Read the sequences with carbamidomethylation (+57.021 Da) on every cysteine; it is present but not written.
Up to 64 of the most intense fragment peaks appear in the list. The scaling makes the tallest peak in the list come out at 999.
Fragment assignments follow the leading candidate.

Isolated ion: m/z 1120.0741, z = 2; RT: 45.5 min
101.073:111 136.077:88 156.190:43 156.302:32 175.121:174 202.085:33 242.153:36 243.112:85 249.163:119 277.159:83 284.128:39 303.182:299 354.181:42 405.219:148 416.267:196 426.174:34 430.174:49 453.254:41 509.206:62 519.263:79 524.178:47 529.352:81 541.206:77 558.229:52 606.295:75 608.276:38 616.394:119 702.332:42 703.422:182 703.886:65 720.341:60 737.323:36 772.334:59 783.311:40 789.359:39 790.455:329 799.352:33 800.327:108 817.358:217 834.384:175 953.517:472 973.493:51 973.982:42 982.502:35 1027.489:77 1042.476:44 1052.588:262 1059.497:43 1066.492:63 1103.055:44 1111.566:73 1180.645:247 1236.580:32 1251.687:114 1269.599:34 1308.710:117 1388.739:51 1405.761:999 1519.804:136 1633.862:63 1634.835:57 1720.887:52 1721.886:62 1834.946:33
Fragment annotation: 175.121 is y1 +R | 303.182 is y2 +Q | 416.267 is y3 +I | 529.352 is y4 +L | 703.422 is y6 +SS | 790.455 is y7 +S | 953.517 is y8 +Y | 1052.588 is y9 +V | 1180.645 is y10 +Q | 1251.687 is y11 +A | 1308.710 is y12 +G | 1405.761 is y13 +P | 1519.804 is y14 +N | 1633.862 is y15 +N | 1720.887 is y16 +S | 277.159 is b2 +YL | 405.219 is b3 +Q | 519.263 is b4 +N | 606.295 is b5 +S | 720.341 is b6 +N | 834.384 is b7 +N | 1059.497 is b10 +PGA | 1388.739 is y13-NH3 | 973.493 is y18-NH3++ | 702.332 is b6-H2O | 817.358 is b7-NH3 | 1042.476 is b10-NH3 | 1269.599 is b12-NH3 | 249.163 is a2 | 1111.566 is prec-NH3++ | 202.085 is NS internal | 242.153 is LQ internal | 243.112 is QN internal | 354.181 is PGAQ internal | 430.174 is NSNN internal | 453.254 is PGAQV internal | 101.073 is Imm-Q | 136.077 is Imm-Y | 1721.886 is y16 iso1
Sequences that fit:
1) YLQNSNNPGAQVYSSSLIQR [confident, 99%]
Bond coverage: 17 of 19
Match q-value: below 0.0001
Measured neutral mass: 2238.134 Da
Stretches of unproven order: Y1-L2

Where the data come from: The sample: material: bacterial cells; medium: meat simulation medium; time: exponential growth phase. Protein cleavage by trypsin. Instrument used: Q Exactive HF-X. Fragmentation used: HCD.